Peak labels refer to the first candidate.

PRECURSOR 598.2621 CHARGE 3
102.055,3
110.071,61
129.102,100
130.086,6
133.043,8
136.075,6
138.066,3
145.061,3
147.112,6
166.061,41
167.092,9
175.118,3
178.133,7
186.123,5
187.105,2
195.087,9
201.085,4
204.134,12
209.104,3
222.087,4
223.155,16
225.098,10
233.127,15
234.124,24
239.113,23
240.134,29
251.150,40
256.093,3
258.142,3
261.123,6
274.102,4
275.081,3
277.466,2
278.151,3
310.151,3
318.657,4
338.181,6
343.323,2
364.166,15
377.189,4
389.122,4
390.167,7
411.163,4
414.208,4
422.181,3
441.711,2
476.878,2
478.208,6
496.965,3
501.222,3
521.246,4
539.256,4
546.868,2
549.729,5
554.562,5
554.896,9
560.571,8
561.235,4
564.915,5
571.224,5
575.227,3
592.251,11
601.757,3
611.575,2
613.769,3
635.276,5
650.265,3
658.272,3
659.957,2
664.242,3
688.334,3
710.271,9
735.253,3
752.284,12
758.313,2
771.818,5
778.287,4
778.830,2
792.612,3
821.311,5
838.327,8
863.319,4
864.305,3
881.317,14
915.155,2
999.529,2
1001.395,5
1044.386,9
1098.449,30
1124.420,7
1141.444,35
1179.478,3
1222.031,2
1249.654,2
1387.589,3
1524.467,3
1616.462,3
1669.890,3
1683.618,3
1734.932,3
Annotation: y1 (147.112) | y2 (204.134) | y3 (364.166) | y4 (478.208) | y5 (592.251) | y6 (752.284) | y7 (881.317) | y8 (1044.386) | y9 (1141.444) | y9++ (571.224) | y10++ (635.276) | y13++ (771.818) | y14+++ (560.571) | b2 (251.150) | b3 (338.181) | b9++ (521.246) | y1-H2O (129.102) | y1-NH3 (130.086) | y2-H2O (186.123) | y2-NH3 (187.105) | y5-NH3 (575.227) | y6-NH3 (735.253) | y7-H2O (863.319) | y7-NH3 (864.305) | y9-NH3 (1124.420) | b4-H2O (377.189) | a2 (223.155) | internal SGE-H2O (256.093) | internal SGE (274.102) | internal C[Carbamidomethyl]NN (389.122) | internal PYE (390.167) | internal HSGE (411.163) | internal PYEC[Carbamidomethyl]N (664.242) | internal PYEC[Carbamidomethyl]NN (778.287) | imm(E) (102.055) | imm(H) (110.071) | imm(C(cam)) (133.043) | imm(Y) (136.075)
Best candidate: IHSGEKPYEC[Carbamidomethyl]NNC[Carbamidomethyl]GK
Estimated probability: 0.99
Calculated monoisotopic mass: 1791.7669 Da | Precursor error: -1.3 ppm | Cleavages seen: 13 of 14 | Measured neutral mass: 1791.764 Da

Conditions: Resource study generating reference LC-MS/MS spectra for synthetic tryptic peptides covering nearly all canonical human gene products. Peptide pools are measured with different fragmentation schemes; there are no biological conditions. Sample conditions: run type: standard. Fragmentation method: HCD. Sample: chemically synthesised peptides.